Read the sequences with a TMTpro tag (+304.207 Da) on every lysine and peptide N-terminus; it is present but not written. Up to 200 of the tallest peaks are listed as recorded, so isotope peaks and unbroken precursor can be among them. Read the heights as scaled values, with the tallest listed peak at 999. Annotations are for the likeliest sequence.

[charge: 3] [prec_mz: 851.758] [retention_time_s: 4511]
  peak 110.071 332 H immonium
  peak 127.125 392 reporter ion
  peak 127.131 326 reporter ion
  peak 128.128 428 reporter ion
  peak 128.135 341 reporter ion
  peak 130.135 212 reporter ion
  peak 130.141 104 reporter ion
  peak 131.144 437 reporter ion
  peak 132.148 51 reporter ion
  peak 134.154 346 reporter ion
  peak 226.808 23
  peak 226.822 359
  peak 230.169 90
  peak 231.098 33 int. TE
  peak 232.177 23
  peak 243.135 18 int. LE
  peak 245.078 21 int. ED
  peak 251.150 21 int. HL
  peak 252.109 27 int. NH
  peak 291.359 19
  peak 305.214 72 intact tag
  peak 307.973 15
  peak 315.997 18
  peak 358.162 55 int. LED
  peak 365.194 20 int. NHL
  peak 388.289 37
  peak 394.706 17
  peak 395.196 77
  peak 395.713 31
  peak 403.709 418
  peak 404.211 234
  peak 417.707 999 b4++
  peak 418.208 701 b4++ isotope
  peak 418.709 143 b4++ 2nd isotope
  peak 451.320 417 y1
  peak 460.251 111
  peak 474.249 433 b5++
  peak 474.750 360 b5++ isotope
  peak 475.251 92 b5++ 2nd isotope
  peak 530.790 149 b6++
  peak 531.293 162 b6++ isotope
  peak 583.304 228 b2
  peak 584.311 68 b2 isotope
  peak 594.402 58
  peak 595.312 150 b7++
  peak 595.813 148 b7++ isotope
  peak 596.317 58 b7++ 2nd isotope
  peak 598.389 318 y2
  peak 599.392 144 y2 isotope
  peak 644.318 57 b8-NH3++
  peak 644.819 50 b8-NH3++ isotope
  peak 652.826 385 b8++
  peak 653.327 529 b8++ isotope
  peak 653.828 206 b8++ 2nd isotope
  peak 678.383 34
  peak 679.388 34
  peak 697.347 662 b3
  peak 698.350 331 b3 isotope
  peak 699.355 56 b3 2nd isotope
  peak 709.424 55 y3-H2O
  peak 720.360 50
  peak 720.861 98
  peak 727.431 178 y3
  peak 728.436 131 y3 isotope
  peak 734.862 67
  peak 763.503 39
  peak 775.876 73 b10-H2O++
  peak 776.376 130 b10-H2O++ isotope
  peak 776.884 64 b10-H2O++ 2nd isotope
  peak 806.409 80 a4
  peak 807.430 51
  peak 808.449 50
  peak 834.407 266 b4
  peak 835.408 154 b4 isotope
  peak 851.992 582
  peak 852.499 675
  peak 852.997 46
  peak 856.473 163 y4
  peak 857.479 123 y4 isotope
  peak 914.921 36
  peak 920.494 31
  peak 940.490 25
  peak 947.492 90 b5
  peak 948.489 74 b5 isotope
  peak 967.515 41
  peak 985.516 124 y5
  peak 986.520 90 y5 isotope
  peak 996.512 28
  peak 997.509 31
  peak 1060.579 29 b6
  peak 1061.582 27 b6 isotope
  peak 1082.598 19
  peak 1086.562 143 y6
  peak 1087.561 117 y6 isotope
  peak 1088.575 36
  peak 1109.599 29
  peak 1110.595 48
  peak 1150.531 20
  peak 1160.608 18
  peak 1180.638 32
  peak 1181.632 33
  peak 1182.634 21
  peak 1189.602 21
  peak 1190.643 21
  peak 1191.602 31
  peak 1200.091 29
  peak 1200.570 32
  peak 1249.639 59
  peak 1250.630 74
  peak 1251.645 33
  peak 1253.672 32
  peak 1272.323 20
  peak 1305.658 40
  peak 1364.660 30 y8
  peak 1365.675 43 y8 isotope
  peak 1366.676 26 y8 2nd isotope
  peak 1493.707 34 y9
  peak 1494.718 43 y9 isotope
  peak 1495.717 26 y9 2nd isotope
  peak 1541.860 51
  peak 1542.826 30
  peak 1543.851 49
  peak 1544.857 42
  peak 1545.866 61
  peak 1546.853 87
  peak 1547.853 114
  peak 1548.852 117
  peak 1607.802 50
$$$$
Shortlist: {"YDNHLLEDYTEEEFK": 0.99}
Mods: only the fixed ones | Monoisotopic mass: 2552.2568 Da | Cleavages seen: 13 of 14 | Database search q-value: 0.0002

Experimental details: Protease for the digest: trypsin. Recorded on Orbitrap Fusion Lumos.